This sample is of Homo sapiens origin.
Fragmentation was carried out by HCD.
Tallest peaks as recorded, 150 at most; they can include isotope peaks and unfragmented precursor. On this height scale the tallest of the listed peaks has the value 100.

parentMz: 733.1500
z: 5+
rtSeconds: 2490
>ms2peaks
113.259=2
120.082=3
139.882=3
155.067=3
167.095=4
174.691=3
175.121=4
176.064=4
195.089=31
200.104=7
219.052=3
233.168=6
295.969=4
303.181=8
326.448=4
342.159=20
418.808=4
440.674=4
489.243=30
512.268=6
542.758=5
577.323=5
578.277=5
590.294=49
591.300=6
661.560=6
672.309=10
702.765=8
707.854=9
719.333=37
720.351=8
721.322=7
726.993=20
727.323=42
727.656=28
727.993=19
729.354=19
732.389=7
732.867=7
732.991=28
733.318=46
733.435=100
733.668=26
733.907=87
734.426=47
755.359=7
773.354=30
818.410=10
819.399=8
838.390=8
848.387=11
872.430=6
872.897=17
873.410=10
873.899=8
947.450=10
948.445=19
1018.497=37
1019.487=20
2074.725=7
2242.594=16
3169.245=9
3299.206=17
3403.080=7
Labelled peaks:
175.12 → y1
303.18 → y2
489.24 → y4
590.29 → y5
719.33 → y6
818.41 → y7
947.45 → y8
1018.50 → y9
672.31 → b17+++
948.45 → b16-H2O++
342.16 → GHF internal
120.08 → imm F
591.30 → y5 isotope
Candidate sequences: {"[+42.0106]-HDHGRTWARGHFVAQDTLEC[+57.0215]QVAEVETGEQR": 0.90}
Intensity explained: 23%
Bond coverage: 9 of 30
Protein's organism: Homo sapiens
Residues the ladder does not order: H1-T17, L18-V22, G28-E29